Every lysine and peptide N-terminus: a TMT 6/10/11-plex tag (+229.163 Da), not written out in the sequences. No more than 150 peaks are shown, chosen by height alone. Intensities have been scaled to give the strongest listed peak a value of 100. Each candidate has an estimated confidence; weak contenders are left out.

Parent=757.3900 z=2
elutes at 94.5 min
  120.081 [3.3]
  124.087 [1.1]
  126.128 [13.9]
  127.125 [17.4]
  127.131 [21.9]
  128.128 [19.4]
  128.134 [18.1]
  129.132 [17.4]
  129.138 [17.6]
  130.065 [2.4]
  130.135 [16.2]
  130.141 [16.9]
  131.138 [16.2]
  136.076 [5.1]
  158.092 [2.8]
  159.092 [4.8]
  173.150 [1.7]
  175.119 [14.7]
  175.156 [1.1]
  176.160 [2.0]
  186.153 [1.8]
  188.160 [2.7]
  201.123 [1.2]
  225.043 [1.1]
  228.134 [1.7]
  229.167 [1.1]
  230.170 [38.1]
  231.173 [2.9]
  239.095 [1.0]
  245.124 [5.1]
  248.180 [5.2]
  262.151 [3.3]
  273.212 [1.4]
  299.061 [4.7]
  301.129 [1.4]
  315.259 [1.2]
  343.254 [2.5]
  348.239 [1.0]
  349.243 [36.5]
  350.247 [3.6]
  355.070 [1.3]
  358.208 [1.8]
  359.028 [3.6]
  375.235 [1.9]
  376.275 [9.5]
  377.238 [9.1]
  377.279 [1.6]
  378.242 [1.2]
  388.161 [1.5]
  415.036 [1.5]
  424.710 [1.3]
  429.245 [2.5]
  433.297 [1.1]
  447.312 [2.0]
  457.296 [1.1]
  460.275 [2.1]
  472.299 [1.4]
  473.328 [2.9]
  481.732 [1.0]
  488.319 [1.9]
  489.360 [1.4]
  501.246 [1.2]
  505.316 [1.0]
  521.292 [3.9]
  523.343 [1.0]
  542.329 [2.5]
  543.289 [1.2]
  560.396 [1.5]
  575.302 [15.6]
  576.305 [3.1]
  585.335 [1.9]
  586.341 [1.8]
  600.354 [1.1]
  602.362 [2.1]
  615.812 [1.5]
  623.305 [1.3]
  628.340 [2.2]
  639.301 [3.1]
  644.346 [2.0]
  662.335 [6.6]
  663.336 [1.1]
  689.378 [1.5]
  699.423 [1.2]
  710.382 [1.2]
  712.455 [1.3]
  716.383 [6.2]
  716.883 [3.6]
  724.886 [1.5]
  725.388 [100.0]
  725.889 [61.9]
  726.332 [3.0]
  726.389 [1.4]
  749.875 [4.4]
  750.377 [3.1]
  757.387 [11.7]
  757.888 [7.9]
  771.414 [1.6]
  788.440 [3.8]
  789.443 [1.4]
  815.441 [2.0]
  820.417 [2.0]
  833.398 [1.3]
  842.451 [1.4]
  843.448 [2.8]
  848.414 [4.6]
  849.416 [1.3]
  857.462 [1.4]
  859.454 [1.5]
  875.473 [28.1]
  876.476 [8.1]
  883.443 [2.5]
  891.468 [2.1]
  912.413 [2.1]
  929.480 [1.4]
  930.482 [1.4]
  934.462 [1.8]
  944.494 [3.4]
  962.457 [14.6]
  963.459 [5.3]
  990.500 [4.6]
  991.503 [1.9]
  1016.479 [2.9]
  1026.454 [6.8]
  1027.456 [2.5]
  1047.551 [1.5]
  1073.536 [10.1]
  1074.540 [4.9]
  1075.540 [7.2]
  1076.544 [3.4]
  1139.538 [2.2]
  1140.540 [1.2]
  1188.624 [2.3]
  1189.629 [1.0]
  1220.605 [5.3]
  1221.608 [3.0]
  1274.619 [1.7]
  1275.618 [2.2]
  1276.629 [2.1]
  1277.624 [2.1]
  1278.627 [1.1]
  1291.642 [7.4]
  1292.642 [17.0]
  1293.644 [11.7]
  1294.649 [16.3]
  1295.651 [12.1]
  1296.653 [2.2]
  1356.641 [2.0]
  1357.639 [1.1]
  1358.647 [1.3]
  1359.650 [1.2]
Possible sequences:
- FM(ox)DSWNLISR - 99%
PTMs: oxidation on M2
Elemental formula: C65[13C]4H105N16[15N]O19S
Monoisotopic mass: 1512.7598 Da
Mass error: +3.7 ppm
Matched intensity: 73%
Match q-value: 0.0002
Protein: Mitochondrial import inner membrane translocase subunit (Dmel\CG34132, Q0E8V7)
Location: 62-71
Neutral mass: 1512.765 Da
Order not shown by the fragments: none
Fragment assignments: 120.081 (imm F), 126.128 (reporter), 127.125 (reporter), 127.131 (reporter), 128.128 (reporter), 128.134 (reporter), 129.132 (reporter), 129.138 (reporter), 130.135 (reporter), 130.141 (reporter), 131.138 (reporter), 158.092 (y1-NH3), 159.092 (imm W), 175.119 (y1), 230.170 (cleaved tag), 231.173 (cleaved tag+i), 245.124 (y2-NH3), 262.151 (y2), 349.243 (a1), 350.247 (a1+i), 358.208 (y3-NH3), 375.235 (y3), 377.238 (b1), 378.242 (b1+i), 388.161 (SWN internal), 460.275 (b2-CH4SO), 488.319 (y4), 501.246 (SWNL internal), 575.302 (b3-CH4SO), 576.305 (b3-CH4SO+i), 585.335 (y5-NH3), 602.362 (y5), 639.301 (b3), 662.335 (b4-CH4SO), 663.336 (b4-CH4SO+i), 725.388 (parent-CH4SO²⁺), 725.889 (parent-CH4SO²⁺+i), 726.332 (b4), 726.389 (parent-CH4SO²⁺+2i), 757.387 (parent²⁺), 757.888 (parent²⁺+i), 771.414 (y6-NH3), 788.440 (y6), 789.443 (y6+i), 848.414 (b5-CH4SO), 849.416 (b5-CH4SO+i), 857.462 (y7-H2O), 875.473 (y7), 876.476 (y7+i), 912.413 (b5), 962.457 (b6-CH4SO), 963.459 (b6-CH4SO+i), 990.500 (y8), 991.503 (y8+i), 1026.454 (b6), 1027.456 (b6+i), 1073.536 (y9-CH4SO), 1074.540 (y9-CH4SO+i), 1075.540 (b7-CH4SO), 1076.544 (b7-CH4SO+i), 1139.538 (b7), 1140.540 (b7+i), 1188.624 (b8-CH4SO), 1189.629 (b8-CH4SO+i)

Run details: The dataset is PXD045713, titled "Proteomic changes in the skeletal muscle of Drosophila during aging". The sample derives from Drosophila melanogaster. Recorded for this sample: run type: fraction series; strain: w1118; material: thorax (skeletal muscle), male; mixed conditions: age 1 week and 8 weeks; fraction: 12. The proteins underwent trypsin digestion. Fragmentation was carried out by HCD, with Orbitrap Fusion as the instrument.